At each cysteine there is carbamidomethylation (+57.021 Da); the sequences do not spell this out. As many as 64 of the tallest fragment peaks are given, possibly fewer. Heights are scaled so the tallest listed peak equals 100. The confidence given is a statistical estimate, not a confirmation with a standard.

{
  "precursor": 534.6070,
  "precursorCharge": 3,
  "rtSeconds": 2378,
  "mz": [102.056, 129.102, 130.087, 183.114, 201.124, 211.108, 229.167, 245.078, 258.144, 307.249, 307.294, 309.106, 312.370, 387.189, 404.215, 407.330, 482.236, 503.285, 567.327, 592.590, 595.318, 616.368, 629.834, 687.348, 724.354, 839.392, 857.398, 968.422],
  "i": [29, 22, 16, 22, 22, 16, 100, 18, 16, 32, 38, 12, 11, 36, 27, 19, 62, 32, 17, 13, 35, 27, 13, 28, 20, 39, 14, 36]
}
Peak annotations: 482.236: b4-H2O, 839.392: b7-H2O, 387.189: y3-NH3, 968.422: b8-H2O, 595.318: b5-H2O, 503.285: y4, 102.056: a1, 687.348: y11++, 404.215: y3, 616.368: y5, 129.102: y1-H2O, 201.124: a2, 724.354: b6-H2O, 245.078: internal ED, 130.087: y1-NH3, 258.144: y2-H2O, 211.108: b2-H2O, 857.398: b7, 629.834: y10++
Ranking:
#1 EVDRLEDELVQEK	99%
Chemical formula: C67H112N18O27
Monoisotopic mass: 1600.7944 Da
Error: +3.0 ppm
Matched intensity: 66%
Bond coverage: 6 of 12
Precursor neutral mass: 1600.799 Da

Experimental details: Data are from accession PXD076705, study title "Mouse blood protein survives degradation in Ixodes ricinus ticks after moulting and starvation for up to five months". Species sampled: Ixodes ricinus. Experimental condition: material: whole tick protein extract (pooled ticks). The protease here was trypsin. The instrument in this experiment was Q Exactive HF; ions were fragmented by HCD.